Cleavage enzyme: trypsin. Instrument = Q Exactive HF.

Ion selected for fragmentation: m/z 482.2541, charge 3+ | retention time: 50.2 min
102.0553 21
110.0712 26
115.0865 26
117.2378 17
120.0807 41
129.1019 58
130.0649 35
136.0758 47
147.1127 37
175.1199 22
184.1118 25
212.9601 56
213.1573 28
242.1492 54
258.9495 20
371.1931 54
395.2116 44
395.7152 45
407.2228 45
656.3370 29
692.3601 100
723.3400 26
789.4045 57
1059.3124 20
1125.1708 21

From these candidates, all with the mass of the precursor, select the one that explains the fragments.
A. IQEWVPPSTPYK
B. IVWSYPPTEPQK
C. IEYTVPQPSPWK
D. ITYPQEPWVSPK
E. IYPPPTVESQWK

Answer: A
Looking at matched b and y ions, we get 8 for A, 2 for B, 1 for C, 1 for D and 1 for E.

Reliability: very strong, 99%
What each peak is: y6+ 692.3601, y1-H2O+ 129.1019, y7+ 789.4045, b2+ 242.1492, b3+ 371.1931, immonium Y 136.0758, y3+ 407.2228, y7++ 395.2116, y1+ 147.1127, b5+ 656.3370, immonium E 102.0553